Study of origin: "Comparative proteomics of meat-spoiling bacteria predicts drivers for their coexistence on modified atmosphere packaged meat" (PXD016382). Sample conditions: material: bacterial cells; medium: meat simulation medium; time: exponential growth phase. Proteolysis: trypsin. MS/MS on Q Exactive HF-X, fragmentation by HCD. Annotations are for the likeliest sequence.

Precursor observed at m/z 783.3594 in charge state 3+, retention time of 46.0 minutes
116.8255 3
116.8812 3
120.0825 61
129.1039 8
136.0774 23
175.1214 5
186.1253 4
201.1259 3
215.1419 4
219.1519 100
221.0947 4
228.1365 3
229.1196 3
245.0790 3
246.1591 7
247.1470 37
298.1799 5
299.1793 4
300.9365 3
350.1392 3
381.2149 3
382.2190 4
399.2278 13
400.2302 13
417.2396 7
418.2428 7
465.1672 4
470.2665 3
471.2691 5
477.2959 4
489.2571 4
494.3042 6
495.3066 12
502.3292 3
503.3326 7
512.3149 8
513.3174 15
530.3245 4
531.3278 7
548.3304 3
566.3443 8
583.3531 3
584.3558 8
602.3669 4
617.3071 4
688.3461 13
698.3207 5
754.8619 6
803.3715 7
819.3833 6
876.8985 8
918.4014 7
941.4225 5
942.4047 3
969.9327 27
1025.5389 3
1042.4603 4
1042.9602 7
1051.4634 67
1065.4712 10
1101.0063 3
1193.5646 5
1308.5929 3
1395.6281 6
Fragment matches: 175.1214 [y1+]; 246.1591 [y2+]; 617.3071 [y5+]; 688.3461 [y6+]; 803.3715 [y7+]; 918.4014 [y8+]; 1065.4712 [y9+]; 1193.5646 [y10+]; 1308.5929 [y11+]; 1395.6281 [y12+]; 698.3207 [y12++]; 754.8619 [y13++]; 819.3833 [y14++]; 876.8985 [y15++]; 941.4225 [y16++]; 969.9327 [y17++]; 1051.4634 [y18++]; 1101.0063 [y19++]; 247.1470 [b2+]; 1042.4603 [y18-H2O++]; 1042.9602 [b18-H2O++]; 219.1519 [a2+]; 382.2190 [a3+]; 201.1259 [int. LS]; 221.0947 [int. YG]; 245.0790 [int. ED]; 350.1392 [int. YGE]; 465.1672 [int. YGED]; 120.0825 [imm. F]; 136.0774 [imm. Y]
Ranked matches:
1. FVYGEDELSDKFDDAQNEAR, probability 0.99
Mods: none
Theoretical neutral mass: 2347.0240 Da
Precursor error: +13.8 ppm
Cleavages seen: 17 of 19
Order not shown by the fragments: Q16-E18